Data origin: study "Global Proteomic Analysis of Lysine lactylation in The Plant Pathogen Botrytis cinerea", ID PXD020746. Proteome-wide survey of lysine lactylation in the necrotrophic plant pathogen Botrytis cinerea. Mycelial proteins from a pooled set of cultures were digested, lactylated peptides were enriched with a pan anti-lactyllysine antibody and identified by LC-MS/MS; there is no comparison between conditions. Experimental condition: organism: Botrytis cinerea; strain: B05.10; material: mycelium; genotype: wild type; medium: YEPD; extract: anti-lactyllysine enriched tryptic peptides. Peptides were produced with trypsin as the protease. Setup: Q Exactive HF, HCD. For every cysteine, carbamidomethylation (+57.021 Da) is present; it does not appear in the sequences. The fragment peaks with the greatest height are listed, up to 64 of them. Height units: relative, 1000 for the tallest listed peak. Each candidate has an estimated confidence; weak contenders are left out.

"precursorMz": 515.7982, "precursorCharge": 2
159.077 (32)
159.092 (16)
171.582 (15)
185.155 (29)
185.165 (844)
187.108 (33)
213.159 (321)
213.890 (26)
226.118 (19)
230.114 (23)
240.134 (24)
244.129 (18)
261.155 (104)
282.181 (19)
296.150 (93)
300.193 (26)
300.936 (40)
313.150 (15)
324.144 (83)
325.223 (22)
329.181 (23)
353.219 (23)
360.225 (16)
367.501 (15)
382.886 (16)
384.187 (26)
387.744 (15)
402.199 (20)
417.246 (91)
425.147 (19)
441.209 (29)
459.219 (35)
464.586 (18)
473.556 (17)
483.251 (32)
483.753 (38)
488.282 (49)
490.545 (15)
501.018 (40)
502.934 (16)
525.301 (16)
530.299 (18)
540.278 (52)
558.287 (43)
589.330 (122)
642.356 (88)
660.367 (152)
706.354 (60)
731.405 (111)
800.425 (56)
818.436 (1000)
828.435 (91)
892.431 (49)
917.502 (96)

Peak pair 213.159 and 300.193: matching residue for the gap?
The separation is 87.034, consistent with serine (S) at residue mass 87.032.

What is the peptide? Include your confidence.
IVSAATAGVNK (99%)

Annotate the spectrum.
- 818.436: y(9)
- 185.165: a(2)
- 213.159: b(2)
- 660.367: y(7)
- 589.330: y(6)
- 731.405: y(8)
- 261.155: y(2)
- 917.502: y(10)
- 417.246: y(4)
- 642.356: y(7)-18
- 800.425: y(9)-18
- 488.282: y(5)
- 187.108: int. VS
- 159.077: int. SA
- 300.193: b(3)
- 230.114: int. SAA
- 353.219: b(4)-18
- 329.181: int. VSAA
- 282.181: b(3)-18
- 244.129: y(2)-17
- 525.301: b(6)-18
- 360.225: y(3)

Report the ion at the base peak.
The annotation at m/z 818.436 is y(9), which stands for the last 9 residues (SAATAGVNK), charge 1+.

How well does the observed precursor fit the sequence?
Compared with the calculated m/z (515.7982), the error amounts to 0.0 ppm.

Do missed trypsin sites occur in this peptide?
No missed sites.